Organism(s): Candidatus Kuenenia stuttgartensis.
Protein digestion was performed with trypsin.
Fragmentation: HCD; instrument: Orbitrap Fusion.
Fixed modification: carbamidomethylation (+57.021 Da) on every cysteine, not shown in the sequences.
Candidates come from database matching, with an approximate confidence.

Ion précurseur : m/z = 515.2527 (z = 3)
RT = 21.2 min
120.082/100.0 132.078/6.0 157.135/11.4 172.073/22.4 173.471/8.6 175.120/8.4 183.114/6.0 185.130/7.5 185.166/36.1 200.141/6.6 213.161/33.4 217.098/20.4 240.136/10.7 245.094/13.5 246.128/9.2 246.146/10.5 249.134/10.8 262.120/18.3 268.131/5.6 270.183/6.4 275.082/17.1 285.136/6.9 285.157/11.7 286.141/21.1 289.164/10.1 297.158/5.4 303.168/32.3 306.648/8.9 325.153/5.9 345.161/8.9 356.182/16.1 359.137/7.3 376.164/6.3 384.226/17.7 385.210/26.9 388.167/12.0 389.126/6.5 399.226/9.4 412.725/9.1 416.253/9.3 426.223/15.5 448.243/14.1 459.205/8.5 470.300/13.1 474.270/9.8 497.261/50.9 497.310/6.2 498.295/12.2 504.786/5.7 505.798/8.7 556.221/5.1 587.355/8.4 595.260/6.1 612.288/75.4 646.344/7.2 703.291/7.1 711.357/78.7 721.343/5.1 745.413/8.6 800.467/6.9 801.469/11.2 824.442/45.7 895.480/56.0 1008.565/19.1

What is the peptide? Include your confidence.
FNNCLAIVDAHNR
Conf.: almost certain, 99%
Other contenders: none

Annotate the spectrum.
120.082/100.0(imm(F)) 132.078/6.0(?) 157.135/11.4(internal LA-CO) 172.073/22.4(?) 173.471/8.6(?) 175.120/8.4(y1) 183.114/6.0(?) 185.130/7.5(internal LA) 185.166/36.1(internal IV-CO) 200.141/6.6(?) 213.161/33.4(internal IV) 217.098/20.4(?) 240.136/10.7(?) 245.094/13.5(b2-NH3) 246.128/9.2(?) 246.146/10.5(?) 249.134/10.8(y4++) 262.120/18.3(b2) 268.131/5.6(?) 270.183/6.4(?) 275.082/17.1(internal NC) 285.136/6.9(?) 285.157/11.7(?) 286.141/21.1(internal VDA) 289.164/10.1(y2) 297.158/5.4(?) 303.168/32.3(?) 306.648/8.9(y5++) 325.153/5.9(?) 345.161/8.9(internal CLA) 356.182/16.1(y6++) 359.137/7.3(b3-NH3) 376.164/6.3(b3) 384.226/17.7(?) 385.210/26.9(?) 388.167/12.0(internal NCL) 389.126/6.5(internal NNC) 399.226/9.4(internal AIVD) 412.725/9.1(y7++) 416.253/9.3(?) 426.223/15.5(y3) 448.243/14.1(y8++) 459.205/8.5(internal NCLA) 470.300/13.1(?) 474.270/9.8(?) 497.261/50.9(y4) 497.310/6.2(?) 498.295/12.2(?) 504.786/5.7(y9++) 505.798/8.7(?) 556.221/5.1(?) 587.355/8.4(?) 595.260/6.1(y5-NH3) 612.288/75.4(y5) 646.344/7.2(?) 703.291/7.1(b6-NH3) 711.357/78.7(y6) 721.343/5.1(?) 745.413/8.6(?) 800.467/6.9(?) 801.469/11.2(?) 824.442/45.7(y7) 895.480/56.0(y8) 1008.565/19.1(y9)

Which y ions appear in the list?
y1, y2, y3, y4, y5, y6, y7, y8 and y9.

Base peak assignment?
The ion observed at m/z 120.082 is imm(F). It represents the immonium ion of phenylalanine.

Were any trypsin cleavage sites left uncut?
No missed cleavages.

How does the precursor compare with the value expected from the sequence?
Referenced to the computed m/z of 515.2527, the error is +0.1 ppm.